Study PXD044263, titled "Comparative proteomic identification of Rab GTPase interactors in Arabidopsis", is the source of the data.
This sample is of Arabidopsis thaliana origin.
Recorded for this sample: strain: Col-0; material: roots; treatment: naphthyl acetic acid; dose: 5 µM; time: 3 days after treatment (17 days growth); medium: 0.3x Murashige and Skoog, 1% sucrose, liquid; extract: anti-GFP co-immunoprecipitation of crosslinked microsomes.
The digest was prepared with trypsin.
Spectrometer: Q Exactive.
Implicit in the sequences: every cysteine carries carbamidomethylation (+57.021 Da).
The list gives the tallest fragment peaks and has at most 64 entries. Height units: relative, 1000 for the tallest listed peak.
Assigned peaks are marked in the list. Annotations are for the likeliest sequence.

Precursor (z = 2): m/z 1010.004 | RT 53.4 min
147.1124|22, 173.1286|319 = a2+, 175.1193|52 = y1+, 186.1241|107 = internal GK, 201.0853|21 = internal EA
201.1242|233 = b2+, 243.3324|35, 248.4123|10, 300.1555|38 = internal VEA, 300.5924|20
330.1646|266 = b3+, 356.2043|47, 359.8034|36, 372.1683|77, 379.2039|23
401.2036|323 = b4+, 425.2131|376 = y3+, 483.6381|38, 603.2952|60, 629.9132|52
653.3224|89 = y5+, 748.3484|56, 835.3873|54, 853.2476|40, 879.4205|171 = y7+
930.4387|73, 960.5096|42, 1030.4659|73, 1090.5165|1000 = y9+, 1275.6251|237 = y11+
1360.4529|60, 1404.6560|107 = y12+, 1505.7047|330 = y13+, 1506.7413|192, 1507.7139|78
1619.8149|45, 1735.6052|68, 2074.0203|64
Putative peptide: TVEALTEGKPNPEIDSYR - 0.99
Mods: none
Elemental formula: C87H139N23O32
Theoretical neutral mass: 2017.9956 Da
Precursor neutral mass: 2017.993 Da
Stretches of unproven order: T1-V2, G8-K9, P10-N11, P12-E13, I14-D15, S16-Y17